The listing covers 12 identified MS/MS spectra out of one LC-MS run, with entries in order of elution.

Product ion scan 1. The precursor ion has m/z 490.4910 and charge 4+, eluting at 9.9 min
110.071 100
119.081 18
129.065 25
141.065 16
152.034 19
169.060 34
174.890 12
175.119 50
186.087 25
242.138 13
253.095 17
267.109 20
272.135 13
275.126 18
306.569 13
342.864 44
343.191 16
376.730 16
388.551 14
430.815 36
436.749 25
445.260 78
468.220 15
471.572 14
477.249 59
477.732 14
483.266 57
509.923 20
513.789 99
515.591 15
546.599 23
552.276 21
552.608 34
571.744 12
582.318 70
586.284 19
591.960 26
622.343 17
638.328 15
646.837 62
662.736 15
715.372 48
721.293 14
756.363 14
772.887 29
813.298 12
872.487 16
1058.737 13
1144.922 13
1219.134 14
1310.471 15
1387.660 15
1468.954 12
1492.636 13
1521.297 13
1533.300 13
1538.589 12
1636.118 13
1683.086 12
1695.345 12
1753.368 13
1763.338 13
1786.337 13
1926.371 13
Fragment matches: y1 +R (175.119), y4 +PPN (483.266), y4++ (242.138), y6++ +LR (376.730), y7++ +H (445.260), y8++ +H (513.789), y8+++ (342.864), y9++ +H (582.318), y9+++ (388.551), y10++ +E (646.837), y11++ +H (715.372), y11+++ (477.249), y12++ +D (772.887), y12+++ (515.591), y14+++ +TQ (591.960), b2 +GQ (186.087), y2-NH3 (272.135), y5-NH3 (622.343), y7-NH3 (872.487), y7-NH3++ (436.749), y10-NH3++ (638.328), b2-NH3 (169.060), internal-DH (253.095), internal-HE (267.109), internal-HH (275.126), imm H (110.071)
Proposed peptide: GQTQDHEHHHLRPPNR
Match confidence: almost certain

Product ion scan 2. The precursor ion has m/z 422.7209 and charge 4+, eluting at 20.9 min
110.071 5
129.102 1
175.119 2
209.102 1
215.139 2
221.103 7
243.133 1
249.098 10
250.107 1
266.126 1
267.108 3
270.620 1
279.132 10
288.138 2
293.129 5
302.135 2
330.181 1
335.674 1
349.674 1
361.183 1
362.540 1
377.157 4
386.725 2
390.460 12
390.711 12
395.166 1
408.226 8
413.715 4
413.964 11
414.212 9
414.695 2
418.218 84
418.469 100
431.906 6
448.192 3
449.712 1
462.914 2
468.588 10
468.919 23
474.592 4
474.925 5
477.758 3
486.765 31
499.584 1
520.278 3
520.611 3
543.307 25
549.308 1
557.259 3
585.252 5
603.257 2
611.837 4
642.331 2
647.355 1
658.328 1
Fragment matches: y1 +R (175.119), y3 +GE (361.183), y6++ +ARA (330.181), y7++ +L (386.725), y9++ +EA (486.765), y10++ +L (543.307), y10+++ (362.540), y11++ +H (611.837), y11+++ (408.226), y12++ +A (647.355), y12+++ (431.906), y13+++ +Q (474.592), y14+++ +H (520.278), y14++++ (390.460), b2 +EH (267.108), b3 +Q (395.166), b5 +AH (603.257), b5++ (302.135), y4-H2O (414.212), y6-NH3 (642.331), y9-H2O++ (477.758), b2-H2O (249.098), b3-H2O (377.157), b4-H2O (448.192), b5-H2O (585.252), b5-H2O++ (293.129), b6-H2O++ (349.674), b8-H2O++ (449.712), prec-H2O++++ (418.218), prec-NH3++++ (418.469), internal-AH (209.102), internal-LE-CO (215.139), internal-LE (243.133), internal-HQ (266.126), imm H (110.071), y14++++ isotope (390.711), y13+++ isotope (474.925), y14+++ isotope (520.611)
Proposed peptide: EHQAHLEALARAGER
Match confidence: almost certain

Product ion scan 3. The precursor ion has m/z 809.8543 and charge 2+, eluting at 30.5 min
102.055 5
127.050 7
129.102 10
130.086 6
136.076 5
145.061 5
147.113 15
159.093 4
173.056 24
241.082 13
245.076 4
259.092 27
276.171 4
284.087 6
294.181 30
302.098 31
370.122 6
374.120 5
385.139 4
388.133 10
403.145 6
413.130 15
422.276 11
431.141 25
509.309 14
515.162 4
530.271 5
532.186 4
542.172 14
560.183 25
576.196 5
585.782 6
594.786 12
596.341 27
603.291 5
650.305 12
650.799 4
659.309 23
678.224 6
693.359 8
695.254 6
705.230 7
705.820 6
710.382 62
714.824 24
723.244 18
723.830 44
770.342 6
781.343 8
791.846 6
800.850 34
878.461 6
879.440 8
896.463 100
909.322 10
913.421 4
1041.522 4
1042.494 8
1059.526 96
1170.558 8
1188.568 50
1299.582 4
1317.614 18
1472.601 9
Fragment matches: y1 +K (147.113), y2 +F (294.181), y3 +K (422.276), y4 +S (509.309), y5 +S (596.341), y6 +N (710.382), y7 +W (896.463), y8 +Y (1059.526), y8++ (530.271), y9 +E (1188.568), y9++ (594.786), y10 +E (1317.614), y10++ (659.309), y11++ +E (723.830), y12++ +D (781.343), b2 +GD (173.056), b3 +E (302.098), b4 +E (431.141), b5 +E (560.183), b6 +Y (723.244), b7 +W (909.322), b12 (1472.601), y1-H2O (129.102), y1-NH3 (130.086), y2-H2O (276.171), y6-NH3 (693.359), y7-NH3 (879.440), y8-H2O (1041.522), y8-NH3 (1042.494), y9-H2O (1170.558), y9-H2O++ (585.782), y10-H2O++ (650.305), y10-NH3++ (650.799), y11-H2O++ (714.824), b3-H2O (284.087), b4-H2O (413.130), b5-H2O (542.172), b6-H2O (705.230), a2 (145.061), a4 (403.145), a5 (532.186), a6 (695.254), prec-H2O++ (800.850), internal-EE-H2O (241.082), internal-DE (245.076), internal-EE (259.092), internal-EEE-H2O (370.122), internal-DEE (374.120), internal-EEE (388.133), imm E (102.055), imm Y (136.076), imm W (159.093)
Proposed peptide: GDEEEYWNSSKFK
Match confidence: almost certain

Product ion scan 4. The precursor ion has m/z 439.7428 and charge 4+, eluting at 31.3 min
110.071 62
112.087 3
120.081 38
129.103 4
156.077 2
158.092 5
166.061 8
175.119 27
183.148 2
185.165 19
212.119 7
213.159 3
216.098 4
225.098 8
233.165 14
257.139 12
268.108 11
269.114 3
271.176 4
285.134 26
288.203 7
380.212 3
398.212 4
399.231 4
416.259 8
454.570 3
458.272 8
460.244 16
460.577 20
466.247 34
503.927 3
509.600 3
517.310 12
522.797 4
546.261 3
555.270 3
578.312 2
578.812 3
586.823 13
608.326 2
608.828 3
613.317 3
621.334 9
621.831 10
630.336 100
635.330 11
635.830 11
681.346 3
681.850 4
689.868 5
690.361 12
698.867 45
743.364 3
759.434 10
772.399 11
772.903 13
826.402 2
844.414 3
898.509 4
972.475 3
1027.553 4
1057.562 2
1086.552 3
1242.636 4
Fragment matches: y1 +R (175.119), y2 +L (288.203), y3 +Q (416.259), y4 +T (517.310), y6 +EL (759.434), y7++ +R (458.272), y8++ +E (522.797), y9++ +Q (586.823), y10++ +S (630.336), y11++ +H (698.867), y11+++ (466.247), y12++ +F (772.399), b2 +VL (213.159), y1-NH3 (158.092), y2-NH3 (271.176), y3-NH3 (399.231), y7-NH3 (898.509), y8-NH3 (1027.553), y9-NH3++ (578.312), y10-NH3 (1242.636), y10-H2O++ (621.334), y10-NH3++ (621.831), y11-H2O++ (689.868), y11-NH3++ (690.361), b9-NH3++ (555.270), a2 (185.165), internal-SQ (216.098), internal-HS (225.098), internal-FH-CO (257.139), internal-FH (285.134), imm H (110.071), imm R-NH3 (112.087), imm F (120.081), y9-NH3++ isotope (578.812), y12++ isotope (772.903)
Proposed peptide: VLFHSQERELTQLR
Match confidence: almost certain

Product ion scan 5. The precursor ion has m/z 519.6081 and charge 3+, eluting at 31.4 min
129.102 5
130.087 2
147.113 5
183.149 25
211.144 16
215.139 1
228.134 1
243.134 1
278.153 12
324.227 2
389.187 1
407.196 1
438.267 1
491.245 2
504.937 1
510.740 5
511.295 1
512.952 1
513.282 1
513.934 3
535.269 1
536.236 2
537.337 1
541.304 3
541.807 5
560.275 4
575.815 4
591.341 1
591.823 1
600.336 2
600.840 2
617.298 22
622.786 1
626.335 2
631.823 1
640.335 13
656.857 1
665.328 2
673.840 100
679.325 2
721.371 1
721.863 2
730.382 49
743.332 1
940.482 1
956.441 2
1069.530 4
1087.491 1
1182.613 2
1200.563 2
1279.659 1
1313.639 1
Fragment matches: y1 +K (147.113), y2 +M (278.153), y3 +E (407.196), y4 +E (536.236), y8++ (510.740), y9++ +V (560.275), y10++ +N (617.298), y11++ +L (673.840), y12++ +L (730.382), b2 +PL (211.144), b3 +L (324.227), b4 +N (438.267), b5 +V (537.337), b9++ (511.295), b10++ +E (575.815), b11 +E (1279.659), b11++ (640.335), y1-H2O (129.102), y1-NH3 (130.087), y3-H2O (389.187), y11-NH3++ (665.328), y12-H2O++ (721.371), y12-NH3++ (721.863), b6-NH3 (591.341), b11-NH3++ (631.823), a2 (183.149), prec-NH3+++ (513.934), internal-LN (228.134)
Proposed peptide: PLLNVARQEEEMK
Match confidence: almost certain

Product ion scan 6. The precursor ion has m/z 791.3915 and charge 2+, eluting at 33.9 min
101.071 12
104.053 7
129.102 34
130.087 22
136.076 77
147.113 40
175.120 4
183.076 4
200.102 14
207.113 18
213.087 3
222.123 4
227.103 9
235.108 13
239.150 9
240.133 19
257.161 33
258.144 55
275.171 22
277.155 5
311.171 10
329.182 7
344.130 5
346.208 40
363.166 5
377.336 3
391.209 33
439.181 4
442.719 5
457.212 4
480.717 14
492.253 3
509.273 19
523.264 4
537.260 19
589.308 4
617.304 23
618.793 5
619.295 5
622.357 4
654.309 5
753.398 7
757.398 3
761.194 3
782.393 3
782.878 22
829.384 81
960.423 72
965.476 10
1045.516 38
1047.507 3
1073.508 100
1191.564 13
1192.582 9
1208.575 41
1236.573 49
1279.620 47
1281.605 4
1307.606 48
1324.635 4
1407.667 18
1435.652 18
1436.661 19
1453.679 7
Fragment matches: y1 +K (147.113), y2 +Q (275.171), y3 +A (346.208), y4 +Y (509.273), y5 +L (622.357), y6 +M (753.398), y8 +PD (965.476), y10 +PE (1191.564), b2 +SF (235.108), b3 +R (391.209), b5 +PE (617.304), b7 +PD (829.384), b8 +M (960.423), b8++ (480.717), b9 +L (1073.508), b9++ (537.260), b10 +Y (1236.573), b10++ (618.793), b11 +A (1307.606), b11++ (654.309), y1-H2O (129.102), y1-NH3 (130.087), y2-H2O (257.161), y2-NH3 (258.144), y3-NH3 (329.182), a2 (207.113), a5 (589.308), a9 (1045.516), a10 (1208.575), a11 (1279.620), prec-H2O++ (782.393), prec-NH3++ (782.878), internal-AQ (200.102), internal-PD (213.087), internal-PE (227.103), internal-LY (277.155), internal-PDM (344.130), internal-YAQ (363.166), internal-PEPD (439.181), internal-PDML (457.212), imm Q (101.071), imm M (104.053), imm Y (136.076), b10++ isotope (619.295)
Proposed peptide: SFRPEPDMLYAQK
Match confidence: almost certain

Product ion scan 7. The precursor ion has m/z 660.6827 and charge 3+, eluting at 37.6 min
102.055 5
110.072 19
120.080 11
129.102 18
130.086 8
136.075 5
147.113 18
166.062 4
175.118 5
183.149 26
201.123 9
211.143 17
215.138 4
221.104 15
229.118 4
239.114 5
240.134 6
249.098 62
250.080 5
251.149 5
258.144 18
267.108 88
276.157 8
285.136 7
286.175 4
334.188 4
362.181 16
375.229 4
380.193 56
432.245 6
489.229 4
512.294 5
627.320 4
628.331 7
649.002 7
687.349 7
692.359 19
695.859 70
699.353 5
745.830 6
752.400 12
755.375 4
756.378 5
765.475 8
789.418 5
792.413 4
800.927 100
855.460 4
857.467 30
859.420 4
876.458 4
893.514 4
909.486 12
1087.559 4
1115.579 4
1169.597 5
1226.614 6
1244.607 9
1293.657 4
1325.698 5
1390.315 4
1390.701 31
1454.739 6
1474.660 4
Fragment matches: y1 +K (147.113), y2 +E (276.157), y4 +GV (432.245), y6 +PY (692.359), y11 (1293.657), y12 +P (1390.701), y12++ (695.859), y13++ +L (752.400), y14++ +P (800.927), y15++ +L (857.467), b2 +EH (267.108), b3 +L (380.193), y1-H2O (129.102), y1-NH3 (130.086), y2-H2O (258.144), y9-H2O (1087.559), y12-NH3++ (687.349), y14-NH3++ (792.413), b2-H2O (249.098), b3-H2O (362.181), a1 (102.055), a2 (239.114), internal-LP-CO (183.149), internal-VE-CO (201.123), internal-LP (211.143), internal-VE (229.118), internal-HL (251.149), internal-PSTRAW (699.353), imm H (110.072), imm Y (136.075)
Proposed peptide: EHLPLPSTRAWPYGVEK
Match confidence: almost certain

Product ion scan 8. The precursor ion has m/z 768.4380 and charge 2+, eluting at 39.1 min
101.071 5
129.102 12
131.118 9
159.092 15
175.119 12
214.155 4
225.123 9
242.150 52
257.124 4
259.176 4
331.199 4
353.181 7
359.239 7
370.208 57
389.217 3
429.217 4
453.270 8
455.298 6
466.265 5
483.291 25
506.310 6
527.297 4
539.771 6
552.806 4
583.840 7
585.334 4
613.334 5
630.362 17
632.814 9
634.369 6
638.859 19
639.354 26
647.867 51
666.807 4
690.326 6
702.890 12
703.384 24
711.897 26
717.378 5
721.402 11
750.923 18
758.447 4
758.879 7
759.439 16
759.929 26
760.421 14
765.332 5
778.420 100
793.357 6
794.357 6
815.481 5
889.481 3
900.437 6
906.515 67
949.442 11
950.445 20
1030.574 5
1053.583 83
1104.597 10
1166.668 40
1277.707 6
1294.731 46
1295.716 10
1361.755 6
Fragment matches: y1 +R (175.119), y3 +AI (359.239), y4 +F (506.310), y5 +Q (634.369), y6 +S (721.402), y7 +G (778.420), y8 +K (906.515), y9 +F (1053.583), y9++ (527.297), y10 +L (1166.668), y10++ (583.840), y11 +Q (1294.731), y11++ (647.867), y12++ +Q (711.897), b2 +LQ (242.150), b3 +Q (370.208), b4 +L (483.291), b5 +F (630.362), b6 +K (758.447), b7 +G (815.481), b9 +SQ (1030.574), b12 +FAI (1361.755), y6-H2O (703.384), y8-NH3 (889.481), y11-NH3 (1277.707), y11-H2O++ (638.859), y11-NH3++ (639.354), y12-H2O++ (702.890), b2-NH3 (225.123), b3-NH3 (353.181), b4-NH3 (466.265), b5-NH3 (613.334), a2 (214.155), a4 (455.298), prec-H2O++ (759.439), prec-NH3++ (759.929), internal-QQ (257.124), internal-QLF (389.217), imm Q (101.071)
Proposed peptide: LQQLFKGSQFAIR
Match confidence: almost certain

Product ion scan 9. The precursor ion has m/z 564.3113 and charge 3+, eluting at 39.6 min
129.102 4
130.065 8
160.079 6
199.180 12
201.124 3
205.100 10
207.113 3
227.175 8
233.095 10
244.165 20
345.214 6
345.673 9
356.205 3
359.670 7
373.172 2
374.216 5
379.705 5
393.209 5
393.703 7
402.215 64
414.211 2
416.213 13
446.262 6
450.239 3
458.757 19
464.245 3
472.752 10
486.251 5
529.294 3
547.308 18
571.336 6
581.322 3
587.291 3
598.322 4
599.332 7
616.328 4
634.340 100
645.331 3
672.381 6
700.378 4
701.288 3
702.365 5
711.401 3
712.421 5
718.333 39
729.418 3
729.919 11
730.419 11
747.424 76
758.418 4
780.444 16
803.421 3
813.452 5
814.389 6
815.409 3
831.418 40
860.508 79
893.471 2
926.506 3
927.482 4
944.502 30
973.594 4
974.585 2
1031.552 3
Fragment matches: y2 +PK (244.165), y3 +T (345.214), y4 +T (446.262), y5 +T (547.308), y6 +S (634.340), y7 +I (747.424), y7++ (374.216), y8 +L (860.508), y9 +I (973.594), y13++ (729.919), y14++ +T (780.444), b2 +MT (233.095), b6 (718.333), b6++ (359.670), b7 +I (831.418), b7++ (416.213), b8 +L (944.502), b8++ (472.752), b9++ +I (529.294), y1-H2O (129.102), y6-H2O (616.328), y7-H2O (729.418), y10-H2O++ (571.336), b7-NH3 (814.389), b8-NH3 (927.482), b8-NH3++ (464.245), a2 (205.100), a7 (803.421), internal-IL-CO (199.180), internal-IS (201.124), internal-IL (227.175), internal-NWI (414.211), y13++ isotope (730.419)
Proposed peptide: MTGKNWILISTTTPK
Match confidence: almost certain

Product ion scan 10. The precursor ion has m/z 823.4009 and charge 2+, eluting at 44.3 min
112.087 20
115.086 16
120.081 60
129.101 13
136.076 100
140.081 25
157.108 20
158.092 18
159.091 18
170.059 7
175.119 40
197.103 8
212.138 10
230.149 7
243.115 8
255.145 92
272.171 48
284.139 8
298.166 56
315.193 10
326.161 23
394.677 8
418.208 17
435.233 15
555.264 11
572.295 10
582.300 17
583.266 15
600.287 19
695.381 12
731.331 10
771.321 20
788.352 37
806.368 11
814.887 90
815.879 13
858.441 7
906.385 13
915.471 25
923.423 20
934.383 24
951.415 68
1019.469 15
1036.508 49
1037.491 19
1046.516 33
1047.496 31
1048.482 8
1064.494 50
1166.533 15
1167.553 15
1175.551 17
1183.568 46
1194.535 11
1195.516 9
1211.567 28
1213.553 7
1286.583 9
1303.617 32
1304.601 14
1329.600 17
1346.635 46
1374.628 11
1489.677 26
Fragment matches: y1 +R (175.119), y2 +P (272.171), y3 +Y (435.233), y4 +F (582.300), y5 +I (695.381), y6 +Y (858.441), y7 +G (915.471), y8 +M (1046.516), y9 +E (1175.551), y10 +Q (1303.617), y11 +W (1489.677), b4 (600.287), b5 +M (731.331), b6 +G (788.352), b6++ (394.677), b7 +Y (951.415), b8 +I (1064.494), b9 +F (1211.567), b10 +Y (1374.628), y1-H2O (157.108), y1-NH3 (158.092), y2-NH3 (255.145), y3-NH3 (418.208), y10-NH3 (1286.583), b2-NH3 (326.161), b4-NH3 (583.266), b6-NH3 (771.321), b7-NH3 (934.383), b9-NH3 (1194.535), a2 (315.193), a4 (572.295), a7 (923.423), a8 (1036.508), a9 (1183.568), a10 (1346.635), prec-NH3++ (814.887), imm R-NH3 (112.087), imm F (120.081), imm Y (136.076), imm W (159.091)
Proposed peptide: RWQEMGYIFYPR
Match confidence: almost certain

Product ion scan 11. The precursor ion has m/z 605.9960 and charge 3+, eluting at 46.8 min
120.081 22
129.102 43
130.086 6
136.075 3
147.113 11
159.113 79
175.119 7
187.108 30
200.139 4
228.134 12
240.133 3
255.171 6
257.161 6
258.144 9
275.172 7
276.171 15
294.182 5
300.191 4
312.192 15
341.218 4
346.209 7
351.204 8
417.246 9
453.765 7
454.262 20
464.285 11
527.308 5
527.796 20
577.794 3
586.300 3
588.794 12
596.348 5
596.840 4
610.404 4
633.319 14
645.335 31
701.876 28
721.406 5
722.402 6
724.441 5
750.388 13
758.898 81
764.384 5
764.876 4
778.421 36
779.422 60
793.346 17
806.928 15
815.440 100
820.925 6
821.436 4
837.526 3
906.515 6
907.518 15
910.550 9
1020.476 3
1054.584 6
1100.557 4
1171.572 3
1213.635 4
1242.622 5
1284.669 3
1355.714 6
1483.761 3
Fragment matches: y1 +K (147.113), y2 +Q (275.172), y3 +A (346.209), y4 +A (417.246), y6 +SE (633.319), y7 +C(+57.02) (793.346), y9 +NI (1020.476), y10++ +R (588.794), y11++ +L (645.335), y12++ +L (701.876), y13++ +N (758.898), y14++ +I (815.440), b2 +SV (187.108), b3 +I (300.191), b8 (910.550), y1-H2O (129.102), y1-NH3 (130.086), y2-H2O (257.161), y2-NH3 (258.144), y13-NH3++ (750.388), y14-NH3++ (806.928), a2 (159.113), internal-IN-CO (200.139), internal-IN (228.134), internal-INL (341.218)
Proposed peptide: SVINLLRNIC(+57.02)SEAAQK
Match confidence: almost certain

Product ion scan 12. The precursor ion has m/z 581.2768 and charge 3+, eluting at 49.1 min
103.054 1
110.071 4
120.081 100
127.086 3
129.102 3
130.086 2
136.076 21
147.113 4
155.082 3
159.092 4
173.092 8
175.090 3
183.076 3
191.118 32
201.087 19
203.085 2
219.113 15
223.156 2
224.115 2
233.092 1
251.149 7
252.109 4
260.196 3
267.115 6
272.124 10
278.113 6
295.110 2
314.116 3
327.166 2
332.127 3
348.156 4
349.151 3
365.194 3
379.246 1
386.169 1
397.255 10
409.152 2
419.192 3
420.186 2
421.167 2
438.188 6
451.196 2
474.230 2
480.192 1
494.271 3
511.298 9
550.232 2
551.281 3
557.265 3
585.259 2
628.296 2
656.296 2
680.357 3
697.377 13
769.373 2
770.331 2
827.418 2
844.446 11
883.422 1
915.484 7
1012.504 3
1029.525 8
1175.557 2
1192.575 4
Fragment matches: y1 +K (147.113), y2 +L (260.196), y3 +H (397.255), y4 +N (511.298), y5 +W (697.377), y6 +F (844.446), y7 +A (915.484), y8 +N (1029.525), b2 +FA (219.113), b3 +E (348.156), b4 +A (419.192), b5 +M (550.232), y1-H2O (129.102), y1-NH3 (130.086), y3-H2O (379.246), y4-NH3 (494.271), y5-NH3 (680.357), y6-NH3 (827.418), y8-NH3 (1012.504), y9-NH3 (1175.557), a2 (191.118), internal-AE-CO (173.092), internal-AM-CO (175.090), internal-AE-H2O (183.076), internal-AE (201.087), internal-AM (203.085), internal-HL-CO (223.156), internal-NH-CO (224.115), internal-HL (251.149), internal-NH (252.109), internal-MY-CO (267.115), internal-AEA (272.124), internal-YN (278.113), internal-MY (295.110), internal-EAM-H2O (314.116), internal-EAM (332.127), internal-YNA (349.151), internal-NHL (365.194), internal-MYN (409.152), internal-WNH (438.188), internal-AMYN (480.192), internal-FWNH (585.259), imm H (110.071), imm F (120.081), imm Y (136.076), imm W (159.092)
Proposed peptide: FAEAMYNAFWNHLK
Match confidence: almost certain

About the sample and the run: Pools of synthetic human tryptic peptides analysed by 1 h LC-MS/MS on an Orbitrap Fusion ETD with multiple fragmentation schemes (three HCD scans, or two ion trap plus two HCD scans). Recorded for this sample: run type: standard. Fragmentation mode: HCD. The peptides are synthetic standards.